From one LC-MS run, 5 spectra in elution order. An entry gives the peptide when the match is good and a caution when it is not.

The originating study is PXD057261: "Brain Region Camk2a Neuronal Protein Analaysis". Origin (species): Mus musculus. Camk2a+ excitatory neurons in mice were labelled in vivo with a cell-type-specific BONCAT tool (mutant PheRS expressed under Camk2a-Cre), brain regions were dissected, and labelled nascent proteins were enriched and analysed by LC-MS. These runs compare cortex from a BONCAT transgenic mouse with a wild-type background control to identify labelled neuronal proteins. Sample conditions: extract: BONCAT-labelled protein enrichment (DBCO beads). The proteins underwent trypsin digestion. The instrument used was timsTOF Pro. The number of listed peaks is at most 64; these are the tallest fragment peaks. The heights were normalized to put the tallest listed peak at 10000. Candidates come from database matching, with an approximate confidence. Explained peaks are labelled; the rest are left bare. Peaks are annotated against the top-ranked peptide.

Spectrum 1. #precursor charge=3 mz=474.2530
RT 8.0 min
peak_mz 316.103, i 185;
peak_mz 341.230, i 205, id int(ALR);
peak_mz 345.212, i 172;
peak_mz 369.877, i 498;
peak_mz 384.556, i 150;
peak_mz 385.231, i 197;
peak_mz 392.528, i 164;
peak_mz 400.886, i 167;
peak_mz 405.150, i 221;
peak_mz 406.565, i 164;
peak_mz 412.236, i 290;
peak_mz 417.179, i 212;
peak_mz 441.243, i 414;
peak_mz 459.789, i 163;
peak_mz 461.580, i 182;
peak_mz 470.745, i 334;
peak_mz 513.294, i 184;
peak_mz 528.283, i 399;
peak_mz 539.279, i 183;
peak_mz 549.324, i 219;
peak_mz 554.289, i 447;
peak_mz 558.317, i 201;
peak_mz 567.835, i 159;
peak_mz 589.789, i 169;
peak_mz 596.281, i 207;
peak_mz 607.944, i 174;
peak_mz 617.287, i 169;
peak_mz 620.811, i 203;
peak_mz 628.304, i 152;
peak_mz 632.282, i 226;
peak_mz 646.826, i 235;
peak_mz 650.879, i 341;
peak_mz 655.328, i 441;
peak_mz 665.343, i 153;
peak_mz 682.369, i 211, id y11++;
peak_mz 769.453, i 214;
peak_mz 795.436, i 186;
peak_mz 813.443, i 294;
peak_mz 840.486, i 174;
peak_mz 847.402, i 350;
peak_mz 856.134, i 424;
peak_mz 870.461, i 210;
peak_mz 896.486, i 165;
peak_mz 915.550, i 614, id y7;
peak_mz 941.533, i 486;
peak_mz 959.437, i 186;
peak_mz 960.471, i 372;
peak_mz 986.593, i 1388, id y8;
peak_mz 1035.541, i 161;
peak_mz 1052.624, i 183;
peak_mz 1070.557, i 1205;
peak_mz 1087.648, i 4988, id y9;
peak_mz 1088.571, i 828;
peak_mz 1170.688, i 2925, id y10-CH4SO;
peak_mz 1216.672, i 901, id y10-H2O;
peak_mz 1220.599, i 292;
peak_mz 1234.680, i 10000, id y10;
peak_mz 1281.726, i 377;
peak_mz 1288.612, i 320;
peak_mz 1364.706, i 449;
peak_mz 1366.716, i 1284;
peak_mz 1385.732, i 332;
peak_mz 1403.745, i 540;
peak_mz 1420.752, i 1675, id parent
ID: GEM[+15.9949]TALREELKK - 90%
Monoisotopic mass: 1419.7392 Da
Bonds covered: 5 of 11
Species: Mus musculus
Order not fixed by the main ion series: L6-K12

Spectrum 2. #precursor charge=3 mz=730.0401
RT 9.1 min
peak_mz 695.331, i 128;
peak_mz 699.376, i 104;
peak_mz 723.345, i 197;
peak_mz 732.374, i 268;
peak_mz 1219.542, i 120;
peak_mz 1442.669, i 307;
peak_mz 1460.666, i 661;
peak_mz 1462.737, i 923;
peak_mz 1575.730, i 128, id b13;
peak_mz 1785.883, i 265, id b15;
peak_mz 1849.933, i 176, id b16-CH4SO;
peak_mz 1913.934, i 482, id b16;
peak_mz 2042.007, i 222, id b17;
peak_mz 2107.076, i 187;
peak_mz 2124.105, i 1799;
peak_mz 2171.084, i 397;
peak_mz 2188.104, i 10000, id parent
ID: IRDEM[+15.9949]VATEQERTPLQQK - 60%

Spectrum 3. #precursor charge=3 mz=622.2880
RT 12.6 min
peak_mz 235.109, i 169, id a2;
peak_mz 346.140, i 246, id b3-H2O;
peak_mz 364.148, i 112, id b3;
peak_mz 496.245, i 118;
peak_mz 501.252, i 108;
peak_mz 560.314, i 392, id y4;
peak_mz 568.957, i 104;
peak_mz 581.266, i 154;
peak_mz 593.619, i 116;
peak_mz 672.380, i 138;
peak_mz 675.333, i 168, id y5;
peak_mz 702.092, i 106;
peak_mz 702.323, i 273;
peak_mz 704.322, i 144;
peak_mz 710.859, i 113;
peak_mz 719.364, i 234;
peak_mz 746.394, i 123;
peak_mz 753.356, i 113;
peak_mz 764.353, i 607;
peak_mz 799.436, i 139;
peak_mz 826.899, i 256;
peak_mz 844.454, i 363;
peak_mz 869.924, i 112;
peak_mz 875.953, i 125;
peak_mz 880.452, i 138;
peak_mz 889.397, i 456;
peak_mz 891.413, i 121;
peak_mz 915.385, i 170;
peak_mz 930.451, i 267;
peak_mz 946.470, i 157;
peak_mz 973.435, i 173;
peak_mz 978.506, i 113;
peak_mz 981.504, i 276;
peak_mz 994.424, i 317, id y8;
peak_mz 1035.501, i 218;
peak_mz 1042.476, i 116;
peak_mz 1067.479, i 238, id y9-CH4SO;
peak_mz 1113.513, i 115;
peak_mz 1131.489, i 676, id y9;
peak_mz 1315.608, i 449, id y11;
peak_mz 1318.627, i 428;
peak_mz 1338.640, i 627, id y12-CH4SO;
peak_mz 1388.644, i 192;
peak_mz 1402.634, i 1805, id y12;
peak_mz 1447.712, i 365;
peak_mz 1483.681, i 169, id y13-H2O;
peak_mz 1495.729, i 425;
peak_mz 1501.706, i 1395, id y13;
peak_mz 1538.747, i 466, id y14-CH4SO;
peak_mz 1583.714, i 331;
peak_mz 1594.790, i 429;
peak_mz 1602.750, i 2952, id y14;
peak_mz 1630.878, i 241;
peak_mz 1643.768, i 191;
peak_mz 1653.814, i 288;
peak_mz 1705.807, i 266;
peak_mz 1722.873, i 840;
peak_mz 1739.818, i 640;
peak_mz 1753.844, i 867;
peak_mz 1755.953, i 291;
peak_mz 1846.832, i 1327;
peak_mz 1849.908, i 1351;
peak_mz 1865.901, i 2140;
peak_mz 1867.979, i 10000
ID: DFTVSALHGDM[+15.9949]DQKER - 99%
Monoisotopic mass: 1863.8421 Da
Bonds covered: 8 of 15
Species: Mus musculus
Order not fixed by the main ion series: D1-F2, A6-L7, G9-M11, Q13-R16

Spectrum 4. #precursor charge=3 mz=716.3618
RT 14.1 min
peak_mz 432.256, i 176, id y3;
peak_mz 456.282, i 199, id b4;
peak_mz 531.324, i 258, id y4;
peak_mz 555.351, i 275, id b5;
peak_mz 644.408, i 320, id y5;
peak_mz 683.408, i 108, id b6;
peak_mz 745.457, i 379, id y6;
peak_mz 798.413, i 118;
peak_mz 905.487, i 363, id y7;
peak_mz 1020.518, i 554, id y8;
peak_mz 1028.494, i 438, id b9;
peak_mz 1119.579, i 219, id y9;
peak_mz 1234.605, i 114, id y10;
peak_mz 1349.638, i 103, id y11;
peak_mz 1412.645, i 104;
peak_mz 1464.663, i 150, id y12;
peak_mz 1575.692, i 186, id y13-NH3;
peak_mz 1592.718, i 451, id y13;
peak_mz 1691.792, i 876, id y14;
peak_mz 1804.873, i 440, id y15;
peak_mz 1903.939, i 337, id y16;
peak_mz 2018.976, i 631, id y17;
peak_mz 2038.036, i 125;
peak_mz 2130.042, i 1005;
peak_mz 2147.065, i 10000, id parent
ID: KDVIVQDDDVDC[+57.0215]TLVEKR - 99%
Monoisotopic mass: 2146.0576 Da
Bonds covered: 15 of 17
Species: Mus musculus
Order not fixed by the main ion series: E16-R18

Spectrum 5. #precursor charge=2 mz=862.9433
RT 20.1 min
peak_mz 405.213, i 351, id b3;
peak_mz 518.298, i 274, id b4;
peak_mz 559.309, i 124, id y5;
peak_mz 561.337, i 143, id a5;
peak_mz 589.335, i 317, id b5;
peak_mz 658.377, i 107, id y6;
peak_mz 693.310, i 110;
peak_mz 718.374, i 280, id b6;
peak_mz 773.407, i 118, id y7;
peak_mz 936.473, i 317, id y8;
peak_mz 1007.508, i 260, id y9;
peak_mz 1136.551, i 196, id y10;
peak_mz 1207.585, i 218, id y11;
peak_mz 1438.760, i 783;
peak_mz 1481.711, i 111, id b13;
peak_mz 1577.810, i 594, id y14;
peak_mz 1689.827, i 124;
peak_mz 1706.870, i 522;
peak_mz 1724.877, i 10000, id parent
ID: FKEIAEAYDVLSDPK - 99%
Monoisotopic mass: 1723.8669 Da
Bonds covered: 10 of 14
Species: Mus musculus
Order not fixed by the main ion series: K2-E3, L11-D13, P14-K15